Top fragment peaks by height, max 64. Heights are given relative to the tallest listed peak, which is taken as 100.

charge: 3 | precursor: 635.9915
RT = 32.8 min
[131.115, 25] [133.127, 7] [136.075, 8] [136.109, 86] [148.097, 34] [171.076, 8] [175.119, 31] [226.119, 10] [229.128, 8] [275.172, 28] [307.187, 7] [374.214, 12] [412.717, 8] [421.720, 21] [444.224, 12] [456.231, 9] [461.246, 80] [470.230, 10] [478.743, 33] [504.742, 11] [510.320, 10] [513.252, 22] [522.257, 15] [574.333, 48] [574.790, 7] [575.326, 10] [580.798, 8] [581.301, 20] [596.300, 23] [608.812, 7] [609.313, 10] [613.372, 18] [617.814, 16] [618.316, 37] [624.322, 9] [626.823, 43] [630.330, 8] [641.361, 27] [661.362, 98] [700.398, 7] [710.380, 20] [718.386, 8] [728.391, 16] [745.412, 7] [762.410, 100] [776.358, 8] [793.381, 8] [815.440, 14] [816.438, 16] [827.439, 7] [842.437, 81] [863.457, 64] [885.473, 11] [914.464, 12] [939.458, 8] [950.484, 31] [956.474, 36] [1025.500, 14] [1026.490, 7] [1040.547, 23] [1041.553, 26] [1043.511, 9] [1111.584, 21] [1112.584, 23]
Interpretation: [Dimethyl:2H(4)]-MK[Dimethyl:2H(4)]EGMSNNSTTSISQAR
Estimated confidence: 90%
Modified residues: a deuterated dimethyl label on the N-terminus and a deuterated dimethyl label on K2
Calculated mass: 1904.9536 Da
Precursor error: -0.5 ppm
Share of listed intensity explained: 63%
Backbone bonds with an ion: 12 of 16
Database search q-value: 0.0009
Taxon: Mus musculus
Stretches of unproven order: M1-G4, Q15-A16
Peak identities: y1 at 175.119 | y3 at 374.214 | y4 at 461.246 | y5 at 574.333 | y6 at 661.362 | y7 at 762.410 | y8 at 863.457 | y9 at 950.484 | b4 at 510.320 | b5 at 641.361 | b6 at 728.391 | b7 at 842.437 | b7^2 at 421.720 | b8 at 956.474 | b8^2 at 478.743 | b9 at 1043.511 | b9^2 at 522.257 | y2-17 at 229.128 | y4-17 at 444.224 | b6-18 at 710.380 | b7-18^2 at 412.717 | b8-17 at 939.458 | b8-17^2 at 470.230 | b9-18 at 1025.500 | b9-17 at 1026.490 | b9-18^2 at 513.252 | a1 at 136.109 | a6 at 700.398

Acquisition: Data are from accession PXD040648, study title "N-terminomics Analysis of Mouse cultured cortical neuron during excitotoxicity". In terms of species, the sample is from Mus musculus. Peptides were generated by digestion with trypsin. How were the spectra acquired? On LTQ Orbitrap, using HCD.